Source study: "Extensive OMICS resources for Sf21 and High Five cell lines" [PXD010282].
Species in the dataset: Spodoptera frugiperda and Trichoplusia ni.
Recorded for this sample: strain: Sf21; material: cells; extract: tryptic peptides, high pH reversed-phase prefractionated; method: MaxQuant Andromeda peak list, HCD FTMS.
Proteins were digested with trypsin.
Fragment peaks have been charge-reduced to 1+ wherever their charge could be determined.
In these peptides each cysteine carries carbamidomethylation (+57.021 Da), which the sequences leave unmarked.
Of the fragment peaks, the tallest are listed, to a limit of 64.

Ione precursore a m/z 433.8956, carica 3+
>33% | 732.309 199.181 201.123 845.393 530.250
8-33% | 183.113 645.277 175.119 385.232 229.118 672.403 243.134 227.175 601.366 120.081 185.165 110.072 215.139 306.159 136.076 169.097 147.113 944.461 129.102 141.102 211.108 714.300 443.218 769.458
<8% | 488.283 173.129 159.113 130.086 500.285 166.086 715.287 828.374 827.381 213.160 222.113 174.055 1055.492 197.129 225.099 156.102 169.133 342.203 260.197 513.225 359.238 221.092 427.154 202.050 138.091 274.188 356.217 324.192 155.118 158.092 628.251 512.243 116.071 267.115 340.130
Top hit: LIEVLSDSHMR
Confidence: 99%
Mods: none; Formula: C55H94N16O18S; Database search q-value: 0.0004; Precursor neutral mass: 1298.665 Da
What each peak is: 110.072 immonium H, 158.092 y1-NH3, 173.129 internal LS-CO, 175.119 y1, 183.113 internal LS-H2O, 185.165 internal VL-CO, 199.181 a2, 201.123 internal LS, 211.108 internal EV-H2O, 213.160 internal VL, 215.139 internal IE-CO, 222.113 y3++, 225.099 internal SH, 227.175 b2, 229.118 internal EV, 243.134 internal IE, 306.159 y2, 324.192 internal IEV-H2O, 342.203 internal IEV, 356.217 b3, 427.154 internal SDSH, 443.218 y3, 512.243 y4-H2O, 513.225 y4-NH3, 530.250 y4, 628.251 y5-NH3, 645.277 y5, 714.300 y6-H2O, 715.287 y6-NH3, 732.309 y6, 827.381 y7-H2O, 845.393 y7, 944.461 y8, 1055.492 y9-H2O